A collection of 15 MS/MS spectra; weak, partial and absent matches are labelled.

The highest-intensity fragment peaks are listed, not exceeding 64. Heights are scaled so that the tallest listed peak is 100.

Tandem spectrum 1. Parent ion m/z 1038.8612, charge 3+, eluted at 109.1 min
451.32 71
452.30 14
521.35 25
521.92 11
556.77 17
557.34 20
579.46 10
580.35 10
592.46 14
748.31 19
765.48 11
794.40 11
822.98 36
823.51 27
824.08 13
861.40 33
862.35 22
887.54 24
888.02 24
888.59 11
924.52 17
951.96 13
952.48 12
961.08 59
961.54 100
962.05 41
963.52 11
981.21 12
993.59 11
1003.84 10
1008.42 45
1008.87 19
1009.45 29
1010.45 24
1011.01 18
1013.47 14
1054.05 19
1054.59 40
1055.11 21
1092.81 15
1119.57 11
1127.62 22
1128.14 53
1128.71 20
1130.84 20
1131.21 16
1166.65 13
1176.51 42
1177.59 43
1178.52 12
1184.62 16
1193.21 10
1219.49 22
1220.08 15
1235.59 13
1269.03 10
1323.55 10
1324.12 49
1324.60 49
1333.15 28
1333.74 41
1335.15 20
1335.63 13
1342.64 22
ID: (ac)-ADAFGDELFSVFEGDSTTAAGTK(tmtpro)K(tmtpro) 0.99
Modified residues: acetylation on the N-terminus, a TMTpro tag on K23 and a TMTpro tag on K24
Precursor error: -2.3 ppm
Bonds covered: 9 of 23
From protein: Exosome RNA helicase MTR4 (MTREX, P42285)
Residues: 2-25
Peak labels: 451.32 [y(1)], 961.08 [y(13)^2], 1008.42 [b(9)], 1176.51 [b(11)-H2O], 822.98 [y(11)^2], 861.40 [b(8)], 887.54 [y(12)^2], 1127.62 [y(16)^2], 862.35 [b(8) M+1], 1335.15 [y(20)^2], 748.31 [b(7)], 1054.05 [y(15)^2], 1011.01 [y(14)^2], 1184.62 [y(17)^2], 452.30 [y(1) M+1], 1323.55 [b(12)-H2O or b(23)-H2O^2]

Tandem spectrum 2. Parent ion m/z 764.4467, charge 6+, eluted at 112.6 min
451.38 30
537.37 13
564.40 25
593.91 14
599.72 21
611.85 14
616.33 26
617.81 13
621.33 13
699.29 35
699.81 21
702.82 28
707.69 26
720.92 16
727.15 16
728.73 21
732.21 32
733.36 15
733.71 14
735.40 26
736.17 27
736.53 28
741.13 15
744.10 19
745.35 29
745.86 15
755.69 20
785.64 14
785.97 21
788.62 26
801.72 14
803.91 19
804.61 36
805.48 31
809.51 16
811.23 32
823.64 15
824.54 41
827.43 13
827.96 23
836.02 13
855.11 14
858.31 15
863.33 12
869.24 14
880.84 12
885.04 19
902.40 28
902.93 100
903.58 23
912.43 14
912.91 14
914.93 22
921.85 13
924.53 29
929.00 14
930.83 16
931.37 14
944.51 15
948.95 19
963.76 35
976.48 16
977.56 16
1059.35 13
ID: (tmtpro)-LAQDPFPLYPGEVLEK(tmtpro)DITPLQVVLPNTALHLK(tmtpro) 0.90
Modified residues: a TMTpro tag on the N-terminus, a TMTpro tag on K16 and a TMTpro tag on K33
Precursor error: -1.7 ppm
Bonds covered: 4 of 32
From protein: Major vault protein (MVP, Q14764)
Residues: 92-124
Peak labels: 732.21 [b(4)], 451.38 [y(1)], 564.40 [y(2)], 976.48 [b(6)], 733.36 [b(4) M+1]

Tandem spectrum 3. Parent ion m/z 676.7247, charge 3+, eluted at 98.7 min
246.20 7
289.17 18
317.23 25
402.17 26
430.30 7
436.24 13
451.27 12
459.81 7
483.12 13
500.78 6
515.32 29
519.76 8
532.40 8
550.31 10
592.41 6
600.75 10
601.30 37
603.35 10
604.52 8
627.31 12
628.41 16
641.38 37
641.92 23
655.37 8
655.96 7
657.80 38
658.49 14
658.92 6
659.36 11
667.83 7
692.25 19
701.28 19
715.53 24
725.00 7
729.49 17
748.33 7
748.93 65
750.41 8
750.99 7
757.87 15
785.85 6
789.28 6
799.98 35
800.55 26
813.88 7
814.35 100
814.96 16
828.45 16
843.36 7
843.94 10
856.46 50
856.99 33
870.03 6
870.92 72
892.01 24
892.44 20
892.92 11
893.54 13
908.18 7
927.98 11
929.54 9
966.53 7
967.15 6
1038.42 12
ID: (tmtpro)-GGLPLEEVTVAEVLAAR 0.90
Modified residues: a TMTpro tag on the N-terminus
Precursor error: -3.2 ppm
Bonds covered: 10 of 16
From protein: Arylsulfatase A (ARSA, P15289)
Residues: 98-114
Peak labels: 748.93 [y(14)^2], 856.46 [b(14)^2], 601.30 [b(9)^2], 641.38 [b(10)-H2O^2 or y(6)-NH3], 799.98 [b(13)^2], 317.23 [y(3)], 892.01 [b(15)^2], 729.49 [y(7)], 828.45 [y(8)], 658.49 [y(6)], 927.98 [b(16)^2], 550.31 [b(8)^2], 929.54 [y(9)], 750.41 [b(12)^2], 532.40 [b(3)], 246.20 [y(2)], 430.30 [y(4)]

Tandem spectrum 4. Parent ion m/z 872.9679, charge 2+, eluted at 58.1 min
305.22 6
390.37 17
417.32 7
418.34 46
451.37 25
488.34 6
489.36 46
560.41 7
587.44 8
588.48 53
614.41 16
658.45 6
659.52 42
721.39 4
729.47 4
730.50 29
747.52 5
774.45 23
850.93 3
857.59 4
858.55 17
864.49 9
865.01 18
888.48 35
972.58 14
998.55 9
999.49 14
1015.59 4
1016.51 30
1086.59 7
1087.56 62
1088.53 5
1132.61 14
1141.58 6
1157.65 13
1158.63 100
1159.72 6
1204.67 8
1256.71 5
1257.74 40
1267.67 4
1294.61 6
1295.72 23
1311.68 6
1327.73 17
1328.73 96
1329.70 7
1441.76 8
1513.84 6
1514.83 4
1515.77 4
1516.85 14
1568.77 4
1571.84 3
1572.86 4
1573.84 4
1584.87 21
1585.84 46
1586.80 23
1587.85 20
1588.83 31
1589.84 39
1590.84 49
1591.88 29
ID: (tmtpro)-LWC(cam)TYHEK(tmtpro) 0.55; alternatively (tmtpro)-LWC(cam)TYEHK(tmtpro) 0.35
The peaks leave doubt about the order of one residue pair.
Peak labels for the leading candidate: 418.34 [b(1)], 451.37 [y(1)], 1327.73 [y(7)], 390.37 [a(1)], 1141.58 [y(6)], 1294.61 [b(7)]

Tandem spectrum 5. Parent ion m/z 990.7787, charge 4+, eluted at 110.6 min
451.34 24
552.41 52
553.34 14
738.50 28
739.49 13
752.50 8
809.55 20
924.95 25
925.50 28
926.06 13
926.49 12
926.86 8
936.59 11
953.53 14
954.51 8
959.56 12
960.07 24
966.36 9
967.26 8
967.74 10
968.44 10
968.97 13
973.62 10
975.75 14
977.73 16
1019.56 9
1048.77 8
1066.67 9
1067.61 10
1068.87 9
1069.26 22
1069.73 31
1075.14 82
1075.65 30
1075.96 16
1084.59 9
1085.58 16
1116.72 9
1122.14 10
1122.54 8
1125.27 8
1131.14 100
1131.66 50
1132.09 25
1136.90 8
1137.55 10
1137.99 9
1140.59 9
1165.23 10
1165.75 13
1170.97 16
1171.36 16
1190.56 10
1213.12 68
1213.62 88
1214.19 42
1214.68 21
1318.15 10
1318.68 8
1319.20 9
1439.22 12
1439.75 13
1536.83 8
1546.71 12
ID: (tmtpro)-NAATEDLWESLENASGK(tmtpro)PIAAVMNTWTK(tmtpro) 0.90
Modified residues: a TMTpro tag on the N-terminus, a TMTpro tag on K17 and a TMTpro tag on K28
Precursor error: -1.6 ppm
Bonds covered: 10 of 27
From protein: Puromycin-sensitive aminopeptidase (NPEPPS, P55786)
Residues: 472-499
Peak labels: 1213.12 [b(17)^2], 552.41 [y(2)], 738.50 [y(3)], 924.95 [b(14)^2], 451.34 [y(1)], 953.53 [y(5)], 553.34 [y(2) M+1], 968.97 [b(15)^2], 1165.75 [y(7)-H2O], 739.49 [y(3) M+1], 959.56 [b(15)-H2O^2], 936.59 [y(5)-NH3], 1067.61 [y(6)-NH3], 1318.15 [b(19)^2], 1019.56 [b(7)], 1066.67 [y(6)-H2O], 1084.59 [y(6)], 954.51 [y(5) M+1]

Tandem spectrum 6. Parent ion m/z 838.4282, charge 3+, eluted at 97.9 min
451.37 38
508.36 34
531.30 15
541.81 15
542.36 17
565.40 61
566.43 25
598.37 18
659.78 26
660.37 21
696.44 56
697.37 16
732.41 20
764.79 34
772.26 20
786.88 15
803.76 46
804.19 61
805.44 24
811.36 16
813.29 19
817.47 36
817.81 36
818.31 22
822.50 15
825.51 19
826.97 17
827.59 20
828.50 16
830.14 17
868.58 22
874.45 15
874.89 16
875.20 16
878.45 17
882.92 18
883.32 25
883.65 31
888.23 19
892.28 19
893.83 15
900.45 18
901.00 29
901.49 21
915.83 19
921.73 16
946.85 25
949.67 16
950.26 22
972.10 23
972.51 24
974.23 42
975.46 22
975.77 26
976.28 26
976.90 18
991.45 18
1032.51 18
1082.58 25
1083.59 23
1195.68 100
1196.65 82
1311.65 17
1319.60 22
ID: (tmtpro)-DFC(cam)LEILPYSGSMMGGK(tmtpro) 0.99
Modified residues: a TMTpro tag on the N-terminus, carbamidomethylation on C3 and a TMTpro tag on K17
Precursor error: -1.3 ppm
Bonds covered: 8 of 16
From protein: Sushi domain-containing protein 2 (SUSD2, Q9UGT4)
Residues: 60-76
Peak labels: 1195.68 [b(7)], 1196.65 [b(7) M+1], 565.40 [y(3)], 696.44 [y(4)], 974.23 [y(15)^2], 451.37 [y(1)], 508.36 [y(2)], 659.78 [y(10)^2], 1082.58 [b(6)], 566.43 [y(3) M+1], 827.59 [y(5)], 900.45 [b(13)-H2O^2], 697.37 [y(4) M+1]

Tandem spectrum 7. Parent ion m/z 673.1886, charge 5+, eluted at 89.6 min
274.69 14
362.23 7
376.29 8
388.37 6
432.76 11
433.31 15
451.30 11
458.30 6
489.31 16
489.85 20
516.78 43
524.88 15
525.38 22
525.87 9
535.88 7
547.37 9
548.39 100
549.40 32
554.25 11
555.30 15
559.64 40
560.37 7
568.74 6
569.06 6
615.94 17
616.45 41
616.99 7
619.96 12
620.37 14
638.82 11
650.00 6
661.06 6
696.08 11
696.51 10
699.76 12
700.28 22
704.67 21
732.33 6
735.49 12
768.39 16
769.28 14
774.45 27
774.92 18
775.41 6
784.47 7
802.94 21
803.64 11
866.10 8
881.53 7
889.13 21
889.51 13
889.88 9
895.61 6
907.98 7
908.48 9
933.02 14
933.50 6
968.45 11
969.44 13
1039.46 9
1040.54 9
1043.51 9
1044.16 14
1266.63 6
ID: (tmtpro)-LEGPDVSLK(tmtpro)GPGVDLPSVNLSMPK(tmtpro) 0.90
Modified residues: a TMTpro tag on the N-terminus, a TMTpro tag on K9 and a TMTpro tag on K24
Precursor error: -2.4 ppm
Bonds covered: 5 of 23
From protein: Neuroblast differentiation-associated protein AHNAK (AHNAK, Q09666)
Residues: 5273-5296
Peak labels: 548.39 [y(2)], 549.40 [y(2) M+1], 774.45 [b(9)^2], 802.94 [b(10)^2 or y(12)^2], 433.31 [y(1)-H2O], 638.82 [y(9)^2], 451.30 [y(1)], 547.37 [b(2)], 1043.51 [b(15)^2], 908.48 [y(15)^2]

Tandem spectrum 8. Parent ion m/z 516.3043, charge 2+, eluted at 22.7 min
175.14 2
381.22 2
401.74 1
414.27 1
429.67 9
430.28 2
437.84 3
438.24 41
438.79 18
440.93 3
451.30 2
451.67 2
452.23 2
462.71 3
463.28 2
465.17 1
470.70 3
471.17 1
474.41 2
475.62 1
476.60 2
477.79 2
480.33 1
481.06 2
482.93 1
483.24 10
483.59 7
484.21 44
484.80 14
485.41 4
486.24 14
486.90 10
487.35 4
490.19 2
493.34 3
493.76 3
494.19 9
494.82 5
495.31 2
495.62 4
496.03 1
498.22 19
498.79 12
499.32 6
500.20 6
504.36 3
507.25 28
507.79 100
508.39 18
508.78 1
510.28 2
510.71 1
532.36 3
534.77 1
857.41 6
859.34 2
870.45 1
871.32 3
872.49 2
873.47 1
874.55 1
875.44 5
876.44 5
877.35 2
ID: (tmtpro)-ARPGGNR 0.60
Peak labels: 507.79 [prec-H2O^2], 483.24 [y(5)-NH3], 857.41 [b(6)], 532.36 [b(2)], 504.36 [a(2)], 175.14 [y(1)]

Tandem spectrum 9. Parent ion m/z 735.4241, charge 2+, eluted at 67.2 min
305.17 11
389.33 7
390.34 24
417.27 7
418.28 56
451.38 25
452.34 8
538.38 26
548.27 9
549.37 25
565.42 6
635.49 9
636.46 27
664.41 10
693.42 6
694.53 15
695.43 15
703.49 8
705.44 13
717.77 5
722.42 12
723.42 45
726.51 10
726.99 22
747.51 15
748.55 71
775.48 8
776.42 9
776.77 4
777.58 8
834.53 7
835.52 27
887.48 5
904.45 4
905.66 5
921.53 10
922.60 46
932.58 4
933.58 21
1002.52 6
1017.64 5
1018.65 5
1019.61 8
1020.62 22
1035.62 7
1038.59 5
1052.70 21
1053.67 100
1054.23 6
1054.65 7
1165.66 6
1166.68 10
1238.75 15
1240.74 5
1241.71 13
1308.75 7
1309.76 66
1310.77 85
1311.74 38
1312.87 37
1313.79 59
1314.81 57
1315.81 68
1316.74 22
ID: (tmtpro)-DQSLSPSK(tmtpro) 0.85
Modified residues: a TMTpro tag on the N-terminus and a TMTpro tag on K8
Precursor error: -3.1 ppm
Bonds covered: 6 of 7
From protein: Membrane-associated guanylate kinase, WW and PDZ domain-containing protein 3 (MAGI3, Q5TCQ9)
Residues: 1253-1260
Peak labels: 748.55 [b(4)], 418.28 [y(5)^2], 922.60 [y(6)], 835.52 [y(5) or b(5)], 538.38 [y(2)], 451.38 [y(1)], 705.44 [y(4)-NH3], 722.42 [y(4)], 726.51 [prec-H2O^2], 635.49 [y(3)], 548.27 [b(2)], 452.34 [y(1) M+1], 1019.61 [b(7)], 1002.52 [b(7)-NH3], 905.66 [y(6)-NH3], 932.58 [b(6)]

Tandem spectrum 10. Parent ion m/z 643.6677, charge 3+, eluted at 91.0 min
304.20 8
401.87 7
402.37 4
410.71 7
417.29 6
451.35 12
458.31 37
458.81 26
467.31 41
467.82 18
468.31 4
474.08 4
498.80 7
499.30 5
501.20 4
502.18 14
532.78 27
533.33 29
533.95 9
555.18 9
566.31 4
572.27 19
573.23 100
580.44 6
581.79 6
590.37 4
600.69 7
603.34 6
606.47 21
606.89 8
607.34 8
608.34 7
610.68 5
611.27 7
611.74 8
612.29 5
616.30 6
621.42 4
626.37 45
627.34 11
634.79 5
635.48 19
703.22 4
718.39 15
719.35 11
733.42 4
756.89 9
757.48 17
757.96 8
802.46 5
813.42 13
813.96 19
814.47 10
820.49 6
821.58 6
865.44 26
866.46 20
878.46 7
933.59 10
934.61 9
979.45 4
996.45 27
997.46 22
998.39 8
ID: (tmtpro)-ALTETIMFDDAIER 0.90
Modified residues: a TMTpro tag on the N-terminus
Precursor error: -3.8 ppm
Bonds covered: 8 of 13
Peak labels: 467.31 [b(6)^2], 996.45 [y(8)], 532.78 [b(7)^2], 865.44 [y(7)], 997.46 [y(8) M+1], 606.47 [b(8)^2], 718.39 [y(6)], 813.42 [b(12)^2], 933.59 [b(6)], 756.89 [b(11)^2], 555.18 [y(9)^2], 304.20 [y(2)], 498.80 [y(8)^2], 603.34 [y(5)], 417.29 [y(3)], 820.49 [b(5)], 802.46 [b(5)-H2O], 979.45 [y(8)-NH3], 590.37 [b(3)]

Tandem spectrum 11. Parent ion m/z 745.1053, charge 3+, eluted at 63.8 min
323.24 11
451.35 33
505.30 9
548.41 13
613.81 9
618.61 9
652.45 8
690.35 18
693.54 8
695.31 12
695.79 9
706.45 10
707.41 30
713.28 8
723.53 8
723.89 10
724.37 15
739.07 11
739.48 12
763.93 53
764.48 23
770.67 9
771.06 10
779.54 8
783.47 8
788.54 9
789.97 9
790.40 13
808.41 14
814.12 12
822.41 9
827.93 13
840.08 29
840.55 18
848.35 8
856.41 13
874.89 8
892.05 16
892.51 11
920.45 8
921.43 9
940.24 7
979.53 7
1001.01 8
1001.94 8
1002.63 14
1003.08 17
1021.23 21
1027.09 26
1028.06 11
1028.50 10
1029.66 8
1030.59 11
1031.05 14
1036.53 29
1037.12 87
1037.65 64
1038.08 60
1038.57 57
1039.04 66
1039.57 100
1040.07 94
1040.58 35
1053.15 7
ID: (tmtpro)-SIIETMK(tmtpro)DQQK(tmtpro) 0.99
Modified residues: a TMTpro tag on the N-terminus, a TMTpro tag on K7 and a TMTpro tag on K11
Precursor error: -1.3 ppm
Bonds covered: 9 of 10
From protein: SH3 domain-containing kinase-binding protein 1 (SH3KBP1, Q96B97)
Residues: 621-631
Peak labels: 763.93 [b(8)^2], 451.35 [y(1)], 707.41 [y(3)], 892.05 [b(10)^2], 808.41 [y(8)^2], 827.93 [b(9)^2], 706.45 [b(7)^2], 921.43 [y(10)^2], 505.30 [b(2)], 822.41 [y(4)], 693.54 [y(6)^2], 848.35 [b(5)], 979.53 [b(6)]

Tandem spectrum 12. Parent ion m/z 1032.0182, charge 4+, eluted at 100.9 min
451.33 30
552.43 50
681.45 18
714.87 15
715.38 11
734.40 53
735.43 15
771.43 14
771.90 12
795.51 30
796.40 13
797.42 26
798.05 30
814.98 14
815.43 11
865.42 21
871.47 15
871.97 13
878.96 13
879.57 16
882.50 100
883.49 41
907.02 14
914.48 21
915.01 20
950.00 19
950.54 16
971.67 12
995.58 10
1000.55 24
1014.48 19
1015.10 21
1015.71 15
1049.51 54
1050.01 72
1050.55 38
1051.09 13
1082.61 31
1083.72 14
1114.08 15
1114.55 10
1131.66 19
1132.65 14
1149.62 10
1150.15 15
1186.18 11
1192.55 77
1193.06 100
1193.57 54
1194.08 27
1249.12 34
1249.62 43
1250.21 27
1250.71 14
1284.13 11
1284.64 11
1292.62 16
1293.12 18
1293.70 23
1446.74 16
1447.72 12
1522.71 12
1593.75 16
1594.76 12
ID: (tmtpro)-SNLDPSNVDSLFYAAQASQALSGC(cam)EISISNETK(tmtpro) 0.99
Modified residues: a TMTpro tag on the N-terminus, carbamidomethylation on C24 and a TMTpro tag on K33
Precursor error: -1.7 ppm
Bonds covered: 18 of 32
From protein: Dolichyl-diphosphooligosaccharide--protein glycosyltransferase subunit 2 (RPN2, P04844)
Residues: 77-109
Peak labels: 1193.06 [b(20)^2], 882.50 [y(5)], 1049.51 [b(17)^2], 734.40 [b(4)], 552.43 [y(2)], 1249.62 [b(21)^2], 883.49 [y(5) M+1], 1082.61 [y(7)], 795.51 [y(4)], 451.33 [y(1)], 1131.66 [b(8)], 1293.12 [b(22)^2], 681.45 [y(3)], 1446.74 [b(11)], 1593.75 [b(12)], 735.43 [b(4) M+1], 1114.08 [y(18)^2], 871.47 [y(13)^2], 1083.72 [y(7) M+1], 814.98 [y(12)^2], 771.43 [y(11)^2], 907.02 [y(14)^2], 1132.65 [b(8) M+1], 796.40 [y(4) M+1], 1447.72 [b(11) M+1], 1594.76 [b(12) M+1], 1522.71 [b(26)^2], 1149.62 [y(19)^2], 995.58 [y(6)]

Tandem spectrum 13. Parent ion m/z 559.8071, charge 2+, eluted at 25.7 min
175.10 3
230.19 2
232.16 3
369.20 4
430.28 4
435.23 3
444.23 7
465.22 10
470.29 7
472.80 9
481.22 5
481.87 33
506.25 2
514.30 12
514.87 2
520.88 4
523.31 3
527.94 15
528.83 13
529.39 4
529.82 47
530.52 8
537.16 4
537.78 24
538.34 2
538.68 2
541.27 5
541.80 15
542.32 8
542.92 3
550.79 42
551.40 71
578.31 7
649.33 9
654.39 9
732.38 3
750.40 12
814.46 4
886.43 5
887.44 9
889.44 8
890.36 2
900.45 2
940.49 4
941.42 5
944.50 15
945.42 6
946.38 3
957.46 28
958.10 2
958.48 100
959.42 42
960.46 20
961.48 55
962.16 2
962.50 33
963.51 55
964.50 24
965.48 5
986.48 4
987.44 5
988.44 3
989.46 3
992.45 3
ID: (tmtpro)-C(cam)LATHGR 0.99
Modified residues: a TMTpro tag on the N-terminus and carbamidomethylation on C1
Precursor error: +0.8 ppm
Bonds covered: 6 of 6
From protein: Fatty acid synthase (FASN, P49327)
Residues: 1759-1765
Peak labels: 550.79 [prec-H2O^2], 944.50 [b(6)], 750.40 [b(4)], 465.22 [b(1)], 887.44 [b(5)], 649.33 [b(3)], 472.80 [b(6)^2], 654.39 [y(6)], 578.31 [b(2)], 470.29 [y(4)], 945.42 [b(6) M+1], 541.27 [y(5)], 369.20 [y(3)], 175.10 [y(1)], 232.16 [y(2)], 732.38 [b(4)-H2O], 523.31 [y(5)-H2O]

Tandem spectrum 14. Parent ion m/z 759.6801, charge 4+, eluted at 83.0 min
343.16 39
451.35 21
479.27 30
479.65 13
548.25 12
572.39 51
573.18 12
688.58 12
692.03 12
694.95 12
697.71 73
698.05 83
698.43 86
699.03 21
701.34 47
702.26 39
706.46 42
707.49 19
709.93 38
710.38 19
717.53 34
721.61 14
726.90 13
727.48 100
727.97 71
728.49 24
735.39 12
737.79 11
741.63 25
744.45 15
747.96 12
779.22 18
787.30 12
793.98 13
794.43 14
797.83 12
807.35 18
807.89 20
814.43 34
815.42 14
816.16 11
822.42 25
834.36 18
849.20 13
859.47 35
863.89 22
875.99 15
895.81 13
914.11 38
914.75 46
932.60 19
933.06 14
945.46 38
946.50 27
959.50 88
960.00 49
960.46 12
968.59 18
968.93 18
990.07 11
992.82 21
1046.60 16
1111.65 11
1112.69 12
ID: (tmtpro)-QSLADTTK(tmtpro)PSLINIMIEPQATR 0.90
Modified residues: a TMTpro tag on the N-terminus and a TMTpro tag on K8
Precursor error: -2.3 ppm
Bonds covered: 8 of 21
From protein: 2-hydroxyacyl-CoA lyase 1 (HACL1, Q9UJ83)
Residues: 544-565
Peak labels: 727.48 [b(8)^2], 572.39 [y(5)], 701.34 [y(6)], 706.46 [y(16)^3], 945.46 [y(8)], 814.43 [y(7)], 946.50 [y(8) M+1], 932.60 [b(12)^2], 1046.60 [b(14)^2], 875.99 [b(11)^2], 815.42 [y(7) M+1], 1111.65 [b(15)^2]

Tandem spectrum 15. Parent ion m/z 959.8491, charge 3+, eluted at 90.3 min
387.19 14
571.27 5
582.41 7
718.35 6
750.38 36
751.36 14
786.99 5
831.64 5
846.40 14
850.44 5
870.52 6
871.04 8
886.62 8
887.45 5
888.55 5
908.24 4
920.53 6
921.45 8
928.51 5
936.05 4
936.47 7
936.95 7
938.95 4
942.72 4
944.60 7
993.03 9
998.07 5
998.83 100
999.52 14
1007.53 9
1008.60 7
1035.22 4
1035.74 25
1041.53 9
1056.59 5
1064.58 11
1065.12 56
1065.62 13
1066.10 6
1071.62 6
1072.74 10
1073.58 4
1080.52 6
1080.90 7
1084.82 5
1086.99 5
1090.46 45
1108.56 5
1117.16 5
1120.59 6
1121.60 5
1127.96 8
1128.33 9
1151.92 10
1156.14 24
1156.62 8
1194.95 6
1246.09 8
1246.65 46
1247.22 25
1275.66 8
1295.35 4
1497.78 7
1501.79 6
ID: (tmtpro)-VLAAGGLGQGGGGGQSSVLSGISLYDPR 0.90
Modified residues: a TMTpro tag on the N-terminus
Precursor error: -2.2 ppm
Bonds covered: 7 of 27
From protein: Zinc finger CCCH domain-containing protein 4 (ZC3H4, Q9UPT8)
Residues: 1125-1152
Peak labels: 998.83 [b(21)-H2O^2], 1246.65 [b(25)^2], 750.38 [y(6)], 751.36 [y(6) M+1], 846.40 [y(7)-NH3], 387.19 [y(3)], 1064.58 [b(22)^2], 1072.74 [y(23)-H2O^2], 1007.53 [y(9)], 886.62 [b(7)], 1008.60 [y(9) M+1], 870.52 [b(18)-H2O^2], 1071.62 [b(9)], 1120.59 [y(10)], 920.53 [y(8)], 1121.60 [y(10) M+1], 887.45 [b(7) M+1], 936.05 [b(19)^2]

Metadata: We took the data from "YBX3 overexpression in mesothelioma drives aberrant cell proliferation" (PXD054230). Sample from Homo sapiens. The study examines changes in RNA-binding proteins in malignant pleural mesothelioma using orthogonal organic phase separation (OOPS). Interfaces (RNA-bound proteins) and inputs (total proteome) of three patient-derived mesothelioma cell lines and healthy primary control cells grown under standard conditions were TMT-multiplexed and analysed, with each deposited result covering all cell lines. OOPS (AGPC phase partition) interfaces and inputs solubilised in RapiGest, reduced, alkylated, trypsin digested, TMTpro labelled, high-pH reverse-phase fractionated; nano-LC C18 on Orbitrap Eclipse, DDA with TMT MS2/MS3. The sample: material: cultured cells; mixed conditions: mesothelioma patient-derived cell lines 7T, 8T, 13T and healthy primary control cells. The digestion used trypsin. Fragmentation | CID. Fragment m/z values are accurate only to about 0.5.